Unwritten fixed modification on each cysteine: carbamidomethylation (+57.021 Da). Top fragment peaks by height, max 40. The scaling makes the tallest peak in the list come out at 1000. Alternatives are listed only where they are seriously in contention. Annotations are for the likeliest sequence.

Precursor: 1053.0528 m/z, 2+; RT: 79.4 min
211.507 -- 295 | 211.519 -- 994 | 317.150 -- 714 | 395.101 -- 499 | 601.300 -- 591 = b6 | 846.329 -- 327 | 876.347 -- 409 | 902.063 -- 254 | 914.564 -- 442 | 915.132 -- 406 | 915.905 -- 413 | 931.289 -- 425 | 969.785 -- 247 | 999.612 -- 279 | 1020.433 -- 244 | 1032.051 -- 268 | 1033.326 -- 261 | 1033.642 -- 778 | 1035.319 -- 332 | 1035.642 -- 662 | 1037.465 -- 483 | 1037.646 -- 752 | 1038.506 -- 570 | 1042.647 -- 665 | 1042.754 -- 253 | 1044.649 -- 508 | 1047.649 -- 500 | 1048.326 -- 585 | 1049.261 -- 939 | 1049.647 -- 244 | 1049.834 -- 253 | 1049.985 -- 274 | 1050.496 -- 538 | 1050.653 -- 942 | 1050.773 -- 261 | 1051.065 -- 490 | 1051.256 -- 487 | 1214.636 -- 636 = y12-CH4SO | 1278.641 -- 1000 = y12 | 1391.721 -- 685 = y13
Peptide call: VADIMAILGSIDIIM(ox)GSVDR (0.60)
Observed mass: 2104.091 Da

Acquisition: This one is from Synechocystis sp. PCC 6803 substr. GT-I. Sample details: strain: PCC 6803 substrain GT-I; material: cells; medium: BG-11; setting: turbidostat photobioreactor, artificial day-night light regime, 7% CO2. The peptides come from proteins digested with trypsin. Fragmentation: HCD; instrument: Q Exactive HF.